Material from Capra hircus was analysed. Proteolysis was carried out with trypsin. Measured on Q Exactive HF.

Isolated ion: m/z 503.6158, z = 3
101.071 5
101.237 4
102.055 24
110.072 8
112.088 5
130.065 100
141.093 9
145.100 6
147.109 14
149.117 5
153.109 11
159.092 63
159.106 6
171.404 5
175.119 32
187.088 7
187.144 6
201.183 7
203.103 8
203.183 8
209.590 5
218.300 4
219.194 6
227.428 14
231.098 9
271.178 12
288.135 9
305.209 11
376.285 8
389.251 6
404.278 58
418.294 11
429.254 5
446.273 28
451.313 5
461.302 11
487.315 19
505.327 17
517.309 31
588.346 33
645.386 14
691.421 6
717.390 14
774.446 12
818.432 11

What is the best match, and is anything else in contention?
[iTRAQ8plex]-VTWTEAAGTIR
How sure: firm, 99%

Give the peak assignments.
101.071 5 unassigned
101.237 4 unassigned
102.055 24 imm(E)
110.072 8 unassigned
112.088 5 imm(R-NH3)
130.065 100 unassigned
141.093 9 unassigned
145.100 6 unassigned
147.109 14 unassigned
149.117 5 unassigned
153.109 11 unassigned
159.092 63 imm(W)
159.106 6 unassigned
171.404 5 unassigned
175.119 32 y1
187.088 7 unassigned
187.144 6 unassigned
201.183 7 unassigned
203.103 8 internal TE-CO
203.183 8 unassigned
209.590 5 unassigned
218.300 4 unassigned
219.194 6 unassigned
227.428 14 unassigned
231.098 9 internal TE
271.178 12 y2-NH3
288.135 9 internal TW
305.209 11 unassigned
376.285 8 a1
389.251 6 y3
404.278 58 b1
418.294 11 unassigned
429.254 5 unassigned
446.273 28 y4
451.313 5 unassigned
461.302 11 unassigned
487.315 19 b2-H2O
505.327 17 b2
517.309 31 y5
588.346 33 y6
645.386 14 unassigned
691.421 6 unassigned
717.390 14 y7
774.446 12 b4-H2O
818.432 11 y8

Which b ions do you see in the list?
b1 and b2.